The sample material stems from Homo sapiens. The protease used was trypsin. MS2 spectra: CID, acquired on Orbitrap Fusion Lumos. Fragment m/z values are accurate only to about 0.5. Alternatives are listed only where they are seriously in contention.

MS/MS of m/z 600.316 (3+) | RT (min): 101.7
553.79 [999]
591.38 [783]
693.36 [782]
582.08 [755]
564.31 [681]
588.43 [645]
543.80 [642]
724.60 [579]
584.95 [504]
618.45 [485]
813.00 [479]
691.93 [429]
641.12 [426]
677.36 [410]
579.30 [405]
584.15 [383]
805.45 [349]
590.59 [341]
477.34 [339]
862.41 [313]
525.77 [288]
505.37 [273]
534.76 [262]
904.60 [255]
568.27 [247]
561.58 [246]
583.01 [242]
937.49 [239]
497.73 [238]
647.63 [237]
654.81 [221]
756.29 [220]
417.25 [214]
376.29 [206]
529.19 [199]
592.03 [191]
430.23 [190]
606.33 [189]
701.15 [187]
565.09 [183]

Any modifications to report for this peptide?
Yes, report a TMT 6/10/11-plex tag on the N-terminus and oxidation on M10.

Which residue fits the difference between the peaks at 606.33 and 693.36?
The residue mass of serine (S) is 87.03, which matches the gap of 87.03.

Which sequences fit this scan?
* [TMT6plex]-QTFSPFGQIM[Oxidation]EIR (0.99)

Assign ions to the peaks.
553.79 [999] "y9^2"
591.38 [783] "?"
693.36 [782] "b4"
582.08 [755] "?"
564.31 [681] "y4"
588.43 [645] "?"
543.80 [642] "?"
724.60 [579] "?"
584.95 [504] "?"
618.45 [485] "b9^2"
813.00 [479] "b12^2"
691.93 [429] "b10^2"
641.12 [426] "?"
677.36 [410] "y5"
579.30 [405] "?"
584.15 [383] "?"
805.45 [349] "y6"
590.59 [341] "?"
477.34 [339] "?"
862.41 [313] "y7"
525.77 [288] "?"
505.37 [273] "y8^2"
534.76 [262] "?"
904.60 [255] "?"
568.27 [247] "?"
561.58 [246] "?"
583.01 [242] "?"
937.49 [239] "b6"
497.73 [238] "b7^2"
647.63 [237] "?"
654.81 [221] "?"
756.29 [220] "b11^2"
417.25 [214] "y3"
376.29 [206] "?"
529.19 [199] "?"
592.03 [191] "?"
430.23 [190] "?"
606.33 [189] "b3"
701.15 [187] "?"
565.09 [183] "?"

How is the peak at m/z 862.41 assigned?
The signal at m/z 862.41 corresponds to y7, namely the last 7 residues (GQIMEIR), charge 1+.

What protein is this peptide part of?
Cytotoxic granule associated RNA binding protein TIA1 (TIA1, P31483), residues 232 to 244 (other genes whose proteins hold it: 1).

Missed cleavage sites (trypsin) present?
None were missed.

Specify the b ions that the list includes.
b3, b4, b6, b7, b9, b10, b11 and b12.